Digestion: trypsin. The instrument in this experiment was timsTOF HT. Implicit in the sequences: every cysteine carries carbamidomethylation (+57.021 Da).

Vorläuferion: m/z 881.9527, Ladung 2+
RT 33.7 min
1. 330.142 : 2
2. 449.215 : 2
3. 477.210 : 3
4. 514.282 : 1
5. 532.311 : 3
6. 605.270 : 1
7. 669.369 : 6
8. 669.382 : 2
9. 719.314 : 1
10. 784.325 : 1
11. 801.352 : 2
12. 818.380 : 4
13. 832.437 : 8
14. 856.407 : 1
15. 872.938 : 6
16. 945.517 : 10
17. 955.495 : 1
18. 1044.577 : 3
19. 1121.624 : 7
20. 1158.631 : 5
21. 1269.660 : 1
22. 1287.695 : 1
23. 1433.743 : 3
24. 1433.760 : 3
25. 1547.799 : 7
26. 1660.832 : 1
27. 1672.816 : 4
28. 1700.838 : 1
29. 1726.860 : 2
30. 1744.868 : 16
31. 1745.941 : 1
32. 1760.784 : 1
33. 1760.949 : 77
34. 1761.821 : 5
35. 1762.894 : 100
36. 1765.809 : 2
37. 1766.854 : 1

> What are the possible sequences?
TNNFQNVLYHQGSLK (prob. 99%)

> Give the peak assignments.
330.14 [b3], 449.22 [a4], 477.21 [b4], 514.28 [y9-17(2+)], 532.31 [y5], 605.27 [b5], 669.37 [y6], 719.31 [b6], 801.35 [b7-17], 818.38 [b7], 832.44 [y7], 872.94 [p-18(2+)], 945.52 [y8], 1158.63 [y10], 1269.66 [y11-17], 1433.76 [y12], 1547.80 [y13], 1762.89 [p]

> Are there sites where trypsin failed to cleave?
No.

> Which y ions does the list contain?
y5, y6, y7, y8, y10, y12 and y13.

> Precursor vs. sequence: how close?
Expected m/z 881.9472; deviation +6.2 ppm.

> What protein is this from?
Imidazolonepropionase (D1632_17400, A0A3M7L651), residues 384 to 398 (other genes whose proteins hold it: 1).